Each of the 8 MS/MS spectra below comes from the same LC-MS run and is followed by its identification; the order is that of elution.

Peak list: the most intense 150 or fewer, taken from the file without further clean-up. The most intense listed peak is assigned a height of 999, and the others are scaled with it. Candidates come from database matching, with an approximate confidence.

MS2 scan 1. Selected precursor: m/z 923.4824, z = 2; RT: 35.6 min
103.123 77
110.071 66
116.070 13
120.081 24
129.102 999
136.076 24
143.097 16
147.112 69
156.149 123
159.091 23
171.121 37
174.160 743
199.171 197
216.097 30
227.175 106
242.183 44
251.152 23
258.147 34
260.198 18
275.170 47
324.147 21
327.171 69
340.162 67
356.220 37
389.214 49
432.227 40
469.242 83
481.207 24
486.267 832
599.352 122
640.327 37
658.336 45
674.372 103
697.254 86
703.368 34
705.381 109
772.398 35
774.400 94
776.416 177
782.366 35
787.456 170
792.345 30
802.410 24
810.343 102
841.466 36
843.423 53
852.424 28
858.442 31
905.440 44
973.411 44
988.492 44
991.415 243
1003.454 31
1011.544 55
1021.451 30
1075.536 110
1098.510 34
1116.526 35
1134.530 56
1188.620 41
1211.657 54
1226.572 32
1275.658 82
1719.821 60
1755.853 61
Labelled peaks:
| m/z | ion |
|---|---|
| 129.102 | y1-H2O+ |
| 147.112 | y1+ |
| 227.175 | b2+ |
| 258.147 | y2-NH3+ |
| 275.170 | y2+ |
| 340.162 | int PNQ |
| 356.220 | b3+ |
| 389.214 | y3+ |
| 469.242 | y4-NH3+ |
| 486.267 | y4+ |
| 599.352 | y5+ |
| 640.327 | b6-H2O+ |
| 658.336 | b6+ |
| 841.466 | y7+ |
| 858.442 | b8+ |
| 988.492 | y8+ |
| 1011.544 | y9-CH4SO+ |
| 1075.536 | y9+ |
| 1116.526 | b10-H2O+ |
| 1134.530 | b10+ |
| 1188.620 | y10+ |
| 1211.657 | y11-CH4SO+ |
| 1275.658 | y11+ |
Sequences that fit:
- LIESQSLSM[+15.9949]EIIPNQK - 99%
Molecular formula: C79H136N20O28S
Mass error: -2.8 ppm
Intensity explained: 48%
Residues whose order the peaks leave open: S4-Q5

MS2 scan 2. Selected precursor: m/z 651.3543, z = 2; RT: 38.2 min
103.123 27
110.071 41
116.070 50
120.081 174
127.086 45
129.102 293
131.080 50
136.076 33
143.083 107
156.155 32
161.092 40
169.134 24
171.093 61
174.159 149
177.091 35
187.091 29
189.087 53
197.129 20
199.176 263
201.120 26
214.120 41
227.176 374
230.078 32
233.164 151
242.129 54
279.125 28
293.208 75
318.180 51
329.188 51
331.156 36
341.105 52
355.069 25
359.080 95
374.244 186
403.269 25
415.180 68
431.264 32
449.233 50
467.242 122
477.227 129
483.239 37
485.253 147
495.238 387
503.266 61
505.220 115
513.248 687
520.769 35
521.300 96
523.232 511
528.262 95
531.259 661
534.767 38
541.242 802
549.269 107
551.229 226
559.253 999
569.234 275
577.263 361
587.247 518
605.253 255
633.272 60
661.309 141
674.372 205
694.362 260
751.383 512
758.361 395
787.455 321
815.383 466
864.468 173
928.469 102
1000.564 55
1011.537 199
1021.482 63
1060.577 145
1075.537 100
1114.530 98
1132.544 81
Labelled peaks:
| m/z | ion |
|---|---|
| 120.081 | immonium F |
| 227.176 | b2+ |
| 331.156 | y6++ |
| 374.244 | b3+ |
| 661.309 | y6+ |
| 694.362 | y7-CH4SO+ |
| 751.383 | y8-CH4SO+ |
| 758.361 | y7+ |
| 815.383 | y8+ |
| 864.468 | y9-CH4SO+ |
| 928.469 | y9+ |
| 1011.537 | y10-CH4SO+ |
| 1075.537 | y10+ |
Sequences that fit:
- IIFIGPPGNAM[+15.9949]R - 90%
Molecular formula: C59H96N16O15S
Mass error: -1.6 ppm
Intensity explained: 24%
Residues whose order the peaks leave open: P7-R12

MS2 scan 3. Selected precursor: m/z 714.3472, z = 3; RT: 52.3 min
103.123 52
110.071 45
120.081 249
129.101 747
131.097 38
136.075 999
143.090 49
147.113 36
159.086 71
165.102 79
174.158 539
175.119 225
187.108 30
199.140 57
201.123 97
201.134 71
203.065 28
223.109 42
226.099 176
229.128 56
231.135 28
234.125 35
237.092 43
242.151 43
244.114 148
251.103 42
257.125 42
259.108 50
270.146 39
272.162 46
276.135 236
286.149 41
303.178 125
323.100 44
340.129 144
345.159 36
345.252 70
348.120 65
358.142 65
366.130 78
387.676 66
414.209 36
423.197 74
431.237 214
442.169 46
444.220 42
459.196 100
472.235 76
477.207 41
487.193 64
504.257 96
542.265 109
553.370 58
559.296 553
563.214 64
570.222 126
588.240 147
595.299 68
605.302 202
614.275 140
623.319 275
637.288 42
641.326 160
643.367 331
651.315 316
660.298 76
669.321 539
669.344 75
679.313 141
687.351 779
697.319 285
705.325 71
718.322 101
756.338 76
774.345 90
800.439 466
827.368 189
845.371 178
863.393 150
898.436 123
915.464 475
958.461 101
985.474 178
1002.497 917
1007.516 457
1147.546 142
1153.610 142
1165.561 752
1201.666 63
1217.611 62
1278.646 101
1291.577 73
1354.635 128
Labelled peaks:
| m/z | ion |
|---|---|
| 120.081 | immonium F |
| 136.075 | immonium Y |
| 175.119 | y1+ |
| 187.108 | int VS |
| 201.123 | int TV |
| 203.065 | int SD |
| 223.109 | int YS-CO |
| 229.128 | int QQ-CO |
| 242.151 | int LQ |
| 251.103 | int YS |
| 257.125 | int QQ |
| 272.162 | int SAI |
| 286.149 | y2-NH3+ |
| 303.178 | y2+ |
| 340.129 | b3-H2O+ |
| 348.120 | int YSD-H2O |
| 366.130 | int YSD |
| 414.209 | y3-NH3+ |
| 431.237 | y3+ |
| 477.207 | int NNFT |
| 487.193 | b4-H2O+ |
| 542.265 | y4-NH3+ |
| 559.296 | y4+ |
| 588.240 | b5-H2O+ |
| 687.351 | y5+ |
| 705.325 | b6+ |
| 774.345 | b7-H2O+ |
| 800.439 | y6+ |
| 863.393 | b8+ |
| 898.436 | y7-NH3+ |
| 915.464 | y7+ |
| 958.461 | b9-H2O+ |
| 985.474 | y8-NH3+ |
| 1002.497 | y8+ |
| 1147.546 | y9-H2O+ |
| 1165.561 | y9+ |
| 1278.646 | y10+ |
Sequences that fit:
- ENNFTVSAIYSDLQQQQR - 99%
Molecular formula: C91H141N27O33
Mass error: +0.6 ppm
Intensity explained: 51%
Residues whose order the peaks leave open: E1-V6, S7-A8

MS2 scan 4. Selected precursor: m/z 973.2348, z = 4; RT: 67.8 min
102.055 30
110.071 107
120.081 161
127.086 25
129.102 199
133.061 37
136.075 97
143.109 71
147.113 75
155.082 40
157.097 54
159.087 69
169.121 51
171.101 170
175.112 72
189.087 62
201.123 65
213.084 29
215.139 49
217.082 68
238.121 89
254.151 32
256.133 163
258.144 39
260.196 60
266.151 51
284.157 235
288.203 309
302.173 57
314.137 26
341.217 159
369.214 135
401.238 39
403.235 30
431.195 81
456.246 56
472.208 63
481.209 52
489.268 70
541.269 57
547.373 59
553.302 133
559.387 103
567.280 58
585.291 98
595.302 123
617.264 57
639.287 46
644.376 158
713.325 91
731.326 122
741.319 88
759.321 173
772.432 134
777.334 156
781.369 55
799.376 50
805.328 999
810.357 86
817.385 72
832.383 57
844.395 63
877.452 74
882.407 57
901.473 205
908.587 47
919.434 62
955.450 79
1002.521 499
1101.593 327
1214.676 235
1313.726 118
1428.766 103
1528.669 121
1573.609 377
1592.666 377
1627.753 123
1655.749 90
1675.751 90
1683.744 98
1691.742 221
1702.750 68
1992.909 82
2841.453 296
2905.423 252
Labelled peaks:
| m/z | ion |
|---|---|
| 102.055 | immonium E |
| 110.071 | immonium H |
| 189.087 | a2+ |
| 217.082 | b2+ |
| 258.144 | int GIS |
| 288.203 | y2+ |
| 302.173 | int IST |
| 314.137 | b3+ |
| 369.214 | int PTGI |
| 401.238 | int STIV |
| 403.235 | y3+ |
| 456.246 | int PTGIS |
| 472.208 | b5+ |
| 567.280 | b6-H2O+ |
| 585.291 | b6+ |
| 644.376 | y6+ |
| 772.432 | y7+ |
| 901.473 | y8+ |
| 1002.521 | y9+ |
| 1101.593 | y10+ |
| 1214.676 | y11+ |
| 1313.726 | y12+ |
| 1428.766 | y13+ |
| 2905.423 | y26+ |
Sequences that fit:
- TDPTGISTIVPM[+15.9949]ASHVDQTEHDLDVLVTEQGLADLR - 90%
Molecular formula: C165H269N45O61S
Mass error: +1.3 ppm
Intensity explained: 31%
Residues whose order the peaks leave open: T1-D2, T4-G5, S7-V10, P11-L23, G31-A33, L35-R36

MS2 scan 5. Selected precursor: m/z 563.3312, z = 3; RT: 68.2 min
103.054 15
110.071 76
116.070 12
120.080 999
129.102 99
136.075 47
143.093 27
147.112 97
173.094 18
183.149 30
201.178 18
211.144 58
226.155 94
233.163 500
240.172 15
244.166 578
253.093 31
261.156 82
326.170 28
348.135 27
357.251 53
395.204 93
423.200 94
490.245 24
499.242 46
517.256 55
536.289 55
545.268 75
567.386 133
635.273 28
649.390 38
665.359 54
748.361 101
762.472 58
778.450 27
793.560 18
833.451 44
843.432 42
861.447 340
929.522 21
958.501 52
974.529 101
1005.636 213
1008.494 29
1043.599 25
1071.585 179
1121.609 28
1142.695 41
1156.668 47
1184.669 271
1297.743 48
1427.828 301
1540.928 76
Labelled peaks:
| m/z | ion |
|---|---|
| 110.071 | immonium H |
| 120.080 | immonium F |
| 129.102 | y1-H2O+ |
| 147.112 | y1+ |
| 183.149 | int IP-CO |
| 211.144 | int IP |
| 226.155 | y2-H2O+ |
| 233.163 | a2+ |
| 244.166 | y2+ |
| 253.093 | int DH |
| 261.156 | b2+ |
| 326.170 | int PDL |
| 357.251 | y3+ |
| 423.200 | int GLDH |
| 567.386 | y5+ |
| 649.390 | int PDLIPL |
| 793.560 | y7+ |
| 1005.636 | y9+ |
| 1121.609 | b10+ |
| 1142.695 | y10+ |
| 1427.828 | y13+ |
| 1540.928 | y14+ |
Sequences that fit:
- FLGLDHPDLIPLLPK - 99%
Molecular formula: C82H130N18O20
Mass error: +0.5 ppm
Intensity explained: 65%
Residues whose order the peaks leave open: G3-D5, P7-D8, P11-L12

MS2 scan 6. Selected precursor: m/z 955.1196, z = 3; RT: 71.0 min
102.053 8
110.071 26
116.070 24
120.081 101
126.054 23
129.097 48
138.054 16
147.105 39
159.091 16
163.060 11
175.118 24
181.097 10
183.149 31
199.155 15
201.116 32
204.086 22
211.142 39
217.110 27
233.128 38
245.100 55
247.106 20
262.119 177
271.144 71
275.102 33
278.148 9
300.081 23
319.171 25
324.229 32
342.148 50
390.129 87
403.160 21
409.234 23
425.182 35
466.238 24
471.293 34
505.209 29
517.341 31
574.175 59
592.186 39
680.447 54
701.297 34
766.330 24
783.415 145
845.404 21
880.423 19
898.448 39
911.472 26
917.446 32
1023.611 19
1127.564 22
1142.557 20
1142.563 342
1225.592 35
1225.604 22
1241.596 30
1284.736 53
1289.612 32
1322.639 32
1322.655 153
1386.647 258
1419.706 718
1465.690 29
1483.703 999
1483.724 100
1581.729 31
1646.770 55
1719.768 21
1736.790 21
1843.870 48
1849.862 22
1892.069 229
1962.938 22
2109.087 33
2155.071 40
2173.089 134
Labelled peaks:
| m/z | ion |
|---|---|
| 110.071 | immonium H |
| 120.081 | immonium F |
| 247.106 | a2+ |
| 275.102 | b2+ |
| 390.129 | b3+ |
| 574.175 | b5-H2O+ |
| 592.186 | b5+ |
| 1127.564 | b10+ |
| 1241.596 | y11+ |
| 1719.768 | b15-NH3+ |
| 1736.790 | b15+ |
| 1849.862 | y16+ |
| 1962.938 | y17+ |
| 2109.087 | y19-CH4SO+ |
| 2155.071 | y19-H2O+ |
| 2173.089 | y19+ |
Sequences that fit:
- [-17.0265]-QYDSDVPLLLM[+15.9949]NSFNTDNDTAHLIK - 90%
Molecular formula: C125H191N31O44S
Mass error: -0.4 ppm
Intensity explained: 13%
Residues whose order the peaks leave open: Q1-Y2, S4-D5, P7-L8, M11-F14, T16-K25
Another precursor seems to contribute: FNYPPM[+15.9949]PFDGFLFGSR/2 at m/z 954.44, with y1+ 175.118, b2+ 262.119, y3+ 319.171, b3+ 425.182, y4+ 466.238, y7+ 783.415, y10+ 1142.557, y12+ 1386.647, y13+ 1483.703, y14+ 1646.770

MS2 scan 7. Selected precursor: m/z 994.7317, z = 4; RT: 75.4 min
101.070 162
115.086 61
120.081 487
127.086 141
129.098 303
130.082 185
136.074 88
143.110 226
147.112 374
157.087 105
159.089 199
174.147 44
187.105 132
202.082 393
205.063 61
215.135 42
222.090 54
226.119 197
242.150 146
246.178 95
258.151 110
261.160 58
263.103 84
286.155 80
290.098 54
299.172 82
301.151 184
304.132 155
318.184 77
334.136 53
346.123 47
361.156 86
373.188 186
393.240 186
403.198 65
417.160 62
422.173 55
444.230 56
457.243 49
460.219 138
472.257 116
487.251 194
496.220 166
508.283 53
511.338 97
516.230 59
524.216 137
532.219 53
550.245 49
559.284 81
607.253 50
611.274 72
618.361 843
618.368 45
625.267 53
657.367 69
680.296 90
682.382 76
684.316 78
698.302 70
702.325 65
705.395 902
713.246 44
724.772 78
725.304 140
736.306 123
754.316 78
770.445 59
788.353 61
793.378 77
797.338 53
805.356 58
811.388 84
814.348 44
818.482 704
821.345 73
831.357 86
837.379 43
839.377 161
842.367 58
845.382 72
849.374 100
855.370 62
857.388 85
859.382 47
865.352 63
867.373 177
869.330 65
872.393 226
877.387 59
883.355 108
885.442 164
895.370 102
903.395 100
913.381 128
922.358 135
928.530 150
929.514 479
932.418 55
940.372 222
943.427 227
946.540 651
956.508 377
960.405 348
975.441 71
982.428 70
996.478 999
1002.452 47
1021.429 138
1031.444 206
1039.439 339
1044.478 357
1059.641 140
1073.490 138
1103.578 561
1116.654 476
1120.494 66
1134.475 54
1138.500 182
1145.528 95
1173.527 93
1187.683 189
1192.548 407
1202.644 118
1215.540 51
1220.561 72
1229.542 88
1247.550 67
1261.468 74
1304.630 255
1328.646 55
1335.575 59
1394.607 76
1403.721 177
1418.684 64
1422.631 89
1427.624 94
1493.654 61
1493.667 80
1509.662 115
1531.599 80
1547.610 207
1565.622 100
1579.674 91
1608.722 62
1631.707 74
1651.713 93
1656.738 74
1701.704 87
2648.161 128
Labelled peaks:
| m/z | ion |
|---|---|
| 101.070 | immonium Q |
| 120.081 | immonium F |
| 136.074 | immonium Y |
| 147.112 | y1+ |
| 242.150 | int AGI |
| 246.178 | y2+ |
| 261.160 | y4++ |
| 290.098 | int SSD |
| 299.172 | int GIQ |
| 304.132 | b3+ |
| 318.184 | int FLG |
| 346.123 | int TED |
| 361.156 | b4+ |
| 373.188 | int PQF |
| 417.160 | int TEDA |
| 460.219 | b5-CH4SO+ |
| 472.257 | int PQFV |
| 496.220 | a5+ |
| 524.216 | b5+ |
| 607.253 | b6-H2O+ |
| 618.361 | y5+ |
| 625.267 | b6+ |
| 705.395 | y6+ |
| 736.306 | b7-H2O+ |
| 754.316 | b7+ |
| 818.482 | y7+ |
| 869.330 | b8+ |
| 922.358 | b9-H2O+ |
| 928.530 | y8-H2O+ |
| 929.514 | y8-NH3+ |
| 940.372 | b9+ |
| 946.540 | y8+ |
| 975.441 | b10-CH4SO+ |
| 1021.429 | b10-H2O+ |
| 1039.439 | b10+ |
| 1059.641 | y9+ |
| 1116.654 | y10+ |
| 1120.494 | b11-H2O+ |
| 1138.500 | b11+ |
| 1187.683 | y11+ |
| 1427.624 | b14+ |
Sequences that fit:
- GVM[+15.9949]GYTEDAVVSSDFLGDTHSSIFDAAAGIQLSPQFVK - 90%
Molecular formula: C176H267N43O60S
Mass error: +2.3 ppm
Intensity explained: 40%
Residues whose order the peaks leave open: G1-M3, S12-D14, F15-A27, Q35-F36

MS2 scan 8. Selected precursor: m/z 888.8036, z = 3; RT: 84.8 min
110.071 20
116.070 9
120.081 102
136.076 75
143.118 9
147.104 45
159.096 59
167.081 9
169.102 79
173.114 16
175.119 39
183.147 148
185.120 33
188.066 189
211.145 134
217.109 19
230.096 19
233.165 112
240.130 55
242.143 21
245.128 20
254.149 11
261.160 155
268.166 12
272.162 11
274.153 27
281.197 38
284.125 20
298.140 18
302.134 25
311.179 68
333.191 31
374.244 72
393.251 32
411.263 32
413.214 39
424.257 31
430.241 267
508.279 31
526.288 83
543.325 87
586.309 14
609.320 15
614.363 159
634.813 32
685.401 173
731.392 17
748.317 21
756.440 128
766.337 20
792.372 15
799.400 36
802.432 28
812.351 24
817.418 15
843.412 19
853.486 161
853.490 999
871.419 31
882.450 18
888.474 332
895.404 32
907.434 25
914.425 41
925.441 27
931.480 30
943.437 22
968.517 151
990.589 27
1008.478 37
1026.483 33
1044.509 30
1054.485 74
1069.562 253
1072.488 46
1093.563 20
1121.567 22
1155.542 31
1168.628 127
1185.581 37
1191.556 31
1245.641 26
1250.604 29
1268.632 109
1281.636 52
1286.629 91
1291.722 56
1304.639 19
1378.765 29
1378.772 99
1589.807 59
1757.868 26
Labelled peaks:
| m/z | ion |
|---|---|
| 120.081 | immonium F |
| 136.076 | immonium Y |
| 175.119 | y1+ |
| 183.147 | int PI-CO |
| 211.145 | int PI |
| 233.165 | a2+ |
| 254.149 | int GTL-H2O |
| 261.160 | b2+ |
| 272.162 | int GTL |
| 284.125 | int DPA |
| 333.191 | y3+ |
| 374.244 | b3+ |
| 411.263 | int TPIV |
| 413.214 | y4-NH3+ |
| 424.257 | int PAAAI |
| 430.241 | y4+ |
| 526.288 | int PIVTD |
| 543.325 | y5+ |
| 614.363 | y6+ |
| 685.401 | y7+ |
| 756.440 | y8+ |
| 799.400 | b6+ |
| 853.490 | y9+ |
| 914.425 | b7+ |
| 968.517 | y10+ |
| 1044.509 | a9+ |
| 1054.485 | b9-H2O+ |
| 1069.562 | y11+ |
| 1072.488 | b9+ |
| 1168.628 | y12+ |
| 1185.581 | b10+ |
| 1268.632 | b11-H2O+ |
| 1286.629 | b11+ |
| 1378.772 | y14+ |
Sequences that fit:
- LFLFDYDGTLTPIVTDPAAAIPSAR - 99%
Molecular formula: C124H190N28O37
Mass error: +1.6 ppm
Intensity explained: 64%
Residues whose order the peaks leave open: L1-F2, F4-Y6, G8-T9, P12-I13, S23-A24

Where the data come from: Digestion protease: trypsin.